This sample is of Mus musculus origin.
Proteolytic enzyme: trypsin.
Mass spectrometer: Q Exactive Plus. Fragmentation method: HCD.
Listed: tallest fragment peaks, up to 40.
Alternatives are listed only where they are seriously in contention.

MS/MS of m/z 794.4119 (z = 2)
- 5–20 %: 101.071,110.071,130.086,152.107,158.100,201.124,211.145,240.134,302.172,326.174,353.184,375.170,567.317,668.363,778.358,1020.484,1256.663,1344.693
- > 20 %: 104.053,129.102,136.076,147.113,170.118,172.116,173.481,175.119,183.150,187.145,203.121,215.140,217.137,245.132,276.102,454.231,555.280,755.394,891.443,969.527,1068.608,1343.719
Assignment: MLSGMVK[hydroxyisobutyryl]SITGSYK
Probability correct: 90%
Competing matches: nothing close
Monoisotopic mass: 1586.8048 Da; Precursor error: +2.8 ppm; Protein: Lysine--tRNA ligase (Kars1, Q99MN1); Position in protein: 355-368; Residues the ladder does not order: M1-L2, G4-V6, G11-Y13
Fragment assignments: 147.113 y1 | 454.231 y4 | 555.280 y5 | 668.363 y6 | 755.394 y7 | 969.527 y8 | 1256.663 y11 | 245.132 b2 | 129.102 y1-H2O | 130.086 y1-NH3 | 217.137 a2 | 187.145 IT-CO internal | 201.124 LS internal | 215.140 IT internal | 276.102 SGM internal | 302.172 K[hydroxyisobutyryl]S internal | 375.170 SGMV internal | 104.053 immonium M | 136.076 immonium Y